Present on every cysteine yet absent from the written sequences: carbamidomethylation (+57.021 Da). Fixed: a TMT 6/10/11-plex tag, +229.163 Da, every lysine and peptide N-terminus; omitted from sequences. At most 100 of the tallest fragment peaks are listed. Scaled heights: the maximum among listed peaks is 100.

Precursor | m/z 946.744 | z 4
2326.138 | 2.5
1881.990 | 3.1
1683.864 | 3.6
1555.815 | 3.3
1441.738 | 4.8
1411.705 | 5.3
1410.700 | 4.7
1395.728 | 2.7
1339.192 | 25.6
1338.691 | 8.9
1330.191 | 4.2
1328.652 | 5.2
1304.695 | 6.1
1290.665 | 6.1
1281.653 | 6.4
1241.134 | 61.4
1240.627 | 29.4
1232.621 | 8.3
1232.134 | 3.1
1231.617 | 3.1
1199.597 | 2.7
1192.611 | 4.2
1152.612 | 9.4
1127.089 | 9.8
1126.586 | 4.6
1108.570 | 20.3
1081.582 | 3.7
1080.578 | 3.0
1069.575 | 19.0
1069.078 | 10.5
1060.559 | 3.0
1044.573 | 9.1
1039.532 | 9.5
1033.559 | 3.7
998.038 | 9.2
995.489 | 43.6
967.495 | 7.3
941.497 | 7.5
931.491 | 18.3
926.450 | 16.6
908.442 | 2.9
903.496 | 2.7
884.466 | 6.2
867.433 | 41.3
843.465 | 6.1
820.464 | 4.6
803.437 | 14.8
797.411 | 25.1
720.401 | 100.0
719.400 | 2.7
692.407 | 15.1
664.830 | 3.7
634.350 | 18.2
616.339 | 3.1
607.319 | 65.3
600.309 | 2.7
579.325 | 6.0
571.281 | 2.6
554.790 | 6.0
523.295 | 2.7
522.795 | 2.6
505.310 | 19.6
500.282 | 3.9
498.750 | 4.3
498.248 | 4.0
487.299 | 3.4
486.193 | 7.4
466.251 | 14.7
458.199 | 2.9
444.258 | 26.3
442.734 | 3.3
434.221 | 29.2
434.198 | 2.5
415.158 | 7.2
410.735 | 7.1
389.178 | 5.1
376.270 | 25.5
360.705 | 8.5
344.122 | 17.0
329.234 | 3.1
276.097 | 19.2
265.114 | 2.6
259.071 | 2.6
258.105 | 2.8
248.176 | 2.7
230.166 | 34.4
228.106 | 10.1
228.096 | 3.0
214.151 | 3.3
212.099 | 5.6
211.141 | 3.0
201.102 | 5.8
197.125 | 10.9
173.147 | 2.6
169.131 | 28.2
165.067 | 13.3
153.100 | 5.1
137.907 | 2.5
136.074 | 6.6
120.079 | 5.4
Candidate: VDYIM[+15.9949]QLPVPMDAALNKEELLEYEEK
Assignment confidence: 0.99
Modifications: oxidation on M5 | Explained intensity: 79% | Cleavages seen: 22 of 25 | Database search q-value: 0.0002
Ion assignments:
b4	720.401
b3	607.319
y17^2+i	1241.134
b6	995.489
b5	867.433
whole tag	230.166
y17^2	1240.627
internal PV-CO	169.131
b2	444.258
y19^2+i	1339.192
y1	376.270
y4	797.411
b7	1108.570
y2	505.310
internal M[+15.9949]Q	276.097
y14^2+i	1069.575
b6-CH4SO	931.491
y3	634.350
internal PMD	344.122
y5	926.450
a4	692.407
b5-CH4SO	803.437
internal PV	197.125
y14^2	1069.078
y15^2+i	1127.089
y6	1039.532
y7	1152.612
y12^2	998.038
b7-CH4SO	1044.573
y19^2	1338.691
y11^2	941.497
internal PMDAA	486.193
a6	967.495
internal PMDA	415.158
imm Y	136.074
y8	1281.653
b9	1304.695
a3	579.325
y9+i	1411.705
internal IM[+15.9949]Q	389.178
y9	1410.700
y15^2	1126.586
a7+i	1081.582
y13^2	1033.559
y2-H2O	487.299
y17-H2O^2	1231.617
b1	329.234
y11	1881.990
y3-H2O	616.339
a7	1080.578
internal LP	211.141
y14-NH3^2	1060.559
y5-H2O	908.442
internal DAA	258.105

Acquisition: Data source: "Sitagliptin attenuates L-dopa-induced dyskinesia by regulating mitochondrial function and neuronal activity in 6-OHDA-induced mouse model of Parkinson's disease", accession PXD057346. The sample material stems from Mus musculus. The sample: run type: fraction series; material: striatum; mixed conditions: vehicle + L-dopa and sitagliptin + L-dopa; fraction: fraction 03. The enzyme used for digestion was trypsin. The measurements used Orbitrap Exploris 240 as the mass spectrometer and HCD for fragmentation.